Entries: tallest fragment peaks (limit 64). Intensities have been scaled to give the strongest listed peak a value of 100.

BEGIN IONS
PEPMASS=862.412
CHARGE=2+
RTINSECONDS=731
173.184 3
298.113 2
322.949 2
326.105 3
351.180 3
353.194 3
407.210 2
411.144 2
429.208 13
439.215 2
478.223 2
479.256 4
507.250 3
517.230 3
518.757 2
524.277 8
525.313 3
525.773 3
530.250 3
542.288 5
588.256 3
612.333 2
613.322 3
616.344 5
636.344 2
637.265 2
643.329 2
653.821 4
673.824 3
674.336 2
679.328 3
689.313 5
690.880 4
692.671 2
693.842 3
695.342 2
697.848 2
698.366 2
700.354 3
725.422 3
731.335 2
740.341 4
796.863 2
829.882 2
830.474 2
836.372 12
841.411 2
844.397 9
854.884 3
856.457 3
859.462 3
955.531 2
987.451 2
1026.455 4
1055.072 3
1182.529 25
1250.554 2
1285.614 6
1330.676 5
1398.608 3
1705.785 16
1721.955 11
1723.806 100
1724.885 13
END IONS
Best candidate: LNNSLTGSTFSYEYK
Reliability: near certain, 99%
Alternative assignments: n/a
Formula: C77H114N18O27
Intensity explained: 51%
What each peak is: {"429.208": "b4", "439.215": "y3", "524.277": "b5-H2O", "542.288": "b5", "643.329": "b6", "689.313": "y5", "700.354": "b7", "740.341": "y13-NH3++", "796.863": "y14-H2O++", "836.372": "y6", "1182.529": "y10", "1285.614": "b12", "1723.806": "precursor"}

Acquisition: Peptides were produced with trypsin as the protease. The spectra come from timsTOF Pro, and fragmentation was by CID.